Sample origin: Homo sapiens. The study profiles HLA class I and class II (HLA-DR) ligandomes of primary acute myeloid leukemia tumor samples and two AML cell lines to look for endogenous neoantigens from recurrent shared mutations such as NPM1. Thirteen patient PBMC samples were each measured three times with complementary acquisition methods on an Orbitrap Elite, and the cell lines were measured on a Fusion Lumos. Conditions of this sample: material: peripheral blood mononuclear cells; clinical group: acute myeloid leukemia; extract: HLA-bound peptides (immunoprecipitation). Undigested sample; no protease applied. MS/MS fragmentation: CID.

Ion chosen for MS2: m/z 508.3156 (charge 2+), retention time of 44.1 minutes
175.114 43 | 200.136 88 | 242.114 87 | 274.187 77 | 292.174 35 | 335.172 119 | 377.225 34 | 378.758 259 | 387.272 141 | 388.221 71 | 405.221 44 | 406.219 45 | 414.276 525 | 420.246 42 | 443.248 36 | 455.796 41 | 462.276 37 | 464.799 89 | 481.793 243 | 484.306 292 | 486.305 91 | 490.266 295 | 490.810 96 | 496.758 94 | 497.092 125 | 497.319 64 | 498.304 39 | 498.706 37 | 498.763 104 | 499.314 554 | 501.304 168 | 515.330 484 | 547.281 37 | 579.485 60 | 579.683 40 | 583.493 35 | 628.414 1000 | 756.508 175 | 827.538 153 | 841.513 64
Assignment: STAKIQIVR (confidence 99%)
Precursor mass error: -1.9 ppm
Backbone bonds with an ion: 8 of 8
Organism: Homo sapiens
Residues the ladder does not order: none
Peak assignments:
242.114: b3-H2O
274.187: y2
378.758: y6^2
387.272: y3
388.221: b4
414.276: y7^2
455.796: y8-H2O^2
464.799: y8^2
497.319: y4-H2O
498.304: y4-NH3
499.314: precursor-H2O^2
501.304: b5
515.330: y4
628.414: y5
756.508: y6
827.538: y7
841.513: b8